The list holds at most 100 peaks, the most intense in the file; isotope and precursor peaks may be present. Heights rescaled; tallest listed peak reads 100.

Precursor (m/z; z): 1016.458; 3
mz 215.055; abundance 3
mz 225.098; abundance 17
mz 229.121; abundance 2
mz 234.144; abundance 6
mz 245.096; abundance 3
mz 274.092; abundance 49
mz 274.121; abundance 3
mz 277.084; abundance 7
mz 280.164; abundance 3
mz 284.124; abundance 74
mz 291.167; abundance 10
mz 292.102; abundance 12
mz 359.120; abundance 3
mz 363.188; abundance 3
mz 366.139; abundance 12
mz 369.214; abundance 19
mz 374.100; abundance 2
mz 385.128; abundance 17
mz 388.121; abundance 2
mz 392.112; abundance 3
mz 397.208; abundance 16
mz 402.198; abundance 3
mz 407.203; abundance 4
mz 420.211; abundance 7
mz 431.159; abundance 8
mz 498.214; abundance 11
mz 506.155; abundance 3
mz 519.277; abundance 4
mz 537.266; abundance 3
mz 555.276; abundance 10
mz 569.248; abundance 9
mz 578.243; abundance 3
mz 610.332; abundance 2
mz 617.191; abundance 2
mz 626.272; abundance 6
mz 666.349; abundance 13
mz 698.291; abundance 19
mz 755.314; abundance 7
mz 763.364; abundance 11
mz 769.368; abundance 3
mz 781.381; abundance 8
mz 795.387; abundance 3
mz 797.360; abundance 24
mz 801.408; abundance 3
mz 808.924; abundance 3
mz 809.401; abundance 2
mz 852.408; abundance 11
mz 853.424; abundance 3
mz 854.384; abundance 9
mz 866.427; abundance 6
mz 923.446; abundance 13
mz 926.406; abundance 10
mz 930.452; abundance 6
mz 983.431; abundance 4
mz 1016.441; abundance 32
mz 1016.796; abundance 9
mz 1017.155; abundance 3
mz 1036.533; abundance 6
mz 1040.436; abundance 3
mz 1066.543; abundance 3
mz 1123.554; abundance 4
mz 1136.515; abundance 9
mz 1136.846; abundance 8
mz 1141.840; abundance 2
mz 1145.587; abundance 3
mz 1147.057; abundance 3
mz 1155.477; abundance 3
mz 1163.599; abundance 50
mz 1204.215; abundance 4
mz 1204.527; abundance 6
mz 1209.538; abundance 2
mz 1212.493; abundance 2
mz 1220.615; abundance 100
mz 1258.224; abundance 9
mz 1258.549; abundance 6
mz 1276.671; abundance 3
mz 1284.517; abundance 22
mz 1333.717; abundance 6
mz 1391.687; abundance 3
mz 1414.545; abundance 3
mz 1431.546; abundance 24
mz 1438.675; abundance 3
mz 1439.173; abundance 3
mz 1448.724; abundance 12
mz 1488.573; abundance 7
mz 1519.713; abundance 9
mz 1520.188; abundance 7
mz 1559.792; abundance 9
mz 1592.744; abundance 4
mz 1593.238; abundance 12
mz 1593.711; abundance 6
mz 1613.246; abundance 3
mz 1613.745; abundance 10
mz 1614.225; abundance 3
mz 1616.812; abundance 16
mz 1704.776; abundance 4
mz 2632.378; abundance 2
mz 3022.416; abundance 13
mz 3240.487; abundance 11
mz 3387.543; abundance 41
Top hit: SHC(+57.02)IAEVENDEM(+15.99)PADLPSLAADFVE(+57.02)SK (0.65); SHC(+57.02)IAEVENDEM(+15.99)PADLPSLAADFVESK(+57.02) (0.10)
Positional isomers that this scan does not fully resolve.
Neutral mass: 3046.352 Da
Matched peaks, assuming the first:
mz,ion
234.144,y2
420.211,y3
519.277,y4
666.349,y5
781.381,y6
852.408,y7
923.446,y8
1036.533,y9
1123.554,y10
1220.615,y11
1333.717,y12
1448.724,y13
1616.812,y15
808.924,y15^2
225.098,b2
385.128,b3
498.214,b4
569.248,b5
698.291,b6
797.360,b7
926.406,b8
1040.436,b9
1155.477,b10
578.243,b10^2
1284.517,b11
1431.546,b12
402.198,y3-H2O
763.364,y6-H2O
1414.545,b12-NH3
769.368,a7
245.096,internal M(+15.99)P
274.121,internal C(+57.02)I
277.084,internal EM(+15.99)
284.124,internal PAD
359.120,internal END
369.214,internal PSLA
374.100,internal DEM(+15.99)-H2O
392.112,internal DEM(+15.99)
397.208,internal PADL
431.159,internal M(+15.99)PAD
506.155,internal NDEM(+15.99)
555.276,internal PSLAAD

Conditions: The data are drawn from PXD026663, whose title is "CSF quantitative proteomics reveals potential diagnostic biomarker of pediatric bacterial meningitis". Organism(s): Homo sapiens. Digestion: trypsin. MS used: Q Exactive. Fragments with a clear isotope pattern were recalculated as singly charged ions.